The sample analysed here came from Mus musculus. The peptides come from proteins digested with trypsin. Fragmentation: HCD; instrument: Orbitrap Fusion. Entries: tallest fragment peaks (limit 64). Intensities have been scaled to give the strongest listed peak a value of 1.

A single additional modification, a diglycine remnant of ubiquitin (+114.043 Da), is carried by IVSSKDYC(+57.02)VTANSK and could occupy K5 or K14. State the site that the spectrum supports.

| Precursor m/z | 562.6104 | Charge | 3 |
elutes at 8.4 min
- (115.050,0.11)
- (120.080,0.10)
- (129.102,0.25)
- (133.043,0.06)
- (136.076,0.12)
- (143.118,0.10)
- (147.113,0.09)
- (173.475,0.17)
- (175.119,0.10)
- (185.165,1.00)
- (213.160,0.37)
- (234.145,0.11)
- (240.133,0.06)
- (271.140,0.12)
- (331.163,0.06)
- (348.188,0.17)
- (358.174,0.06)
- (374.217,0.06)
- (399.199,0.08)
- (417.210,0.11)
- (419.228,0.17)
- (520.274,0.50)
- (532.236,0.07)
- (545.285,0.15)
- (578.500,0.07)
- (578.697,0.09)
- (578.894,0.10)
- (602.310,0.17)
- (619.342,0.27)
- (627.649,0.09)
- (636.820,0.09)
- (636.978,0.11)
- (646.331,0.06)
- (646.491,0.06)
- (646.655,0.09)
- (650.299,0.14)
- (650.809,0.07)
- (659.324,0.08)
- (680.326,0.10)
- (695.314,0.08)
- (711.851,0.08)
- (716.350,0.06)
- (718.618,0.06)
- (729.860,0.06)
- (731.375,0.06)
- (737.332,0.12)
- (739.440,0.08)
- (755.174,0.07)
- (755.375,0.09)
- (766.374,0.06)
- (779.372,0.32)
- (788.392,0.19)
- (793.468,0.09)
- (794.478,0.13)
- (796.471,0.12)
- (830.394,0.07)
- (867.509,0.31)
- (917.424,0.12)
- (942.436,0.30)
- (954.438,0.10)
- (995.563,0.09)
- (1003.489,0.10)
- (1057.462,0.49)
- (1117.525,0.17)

Result: site K5, IVSSK(+114.04)DYC(+57.02)VTANSK. Supporting ion data: y5 at 520.274, y7 at 779.372 and y9 at 1057.462. Fit: K5, not K14.

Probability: 99%
Labelled peaks:
129.102,y1-H2O
133.043,imm. C(cam)
136.076,imm. Y
147.113,y1
185.165,a2
213.160,b2
234.145,y2
331.163,y3-NH3
348.188,y3
358.174,int. K(+114.04)D
399.199,int. SSK(+114.04)-H2O
417.210,int. SSK(+114.04)
419.228,y4
520.274,y5
532.236,int. SSK(+114.04)D
602.310,y6-NH3
619.342,y6
650.299,y10 2+
737.332,y12 2+
779.372,y7
942.436,y8
1057.462,y9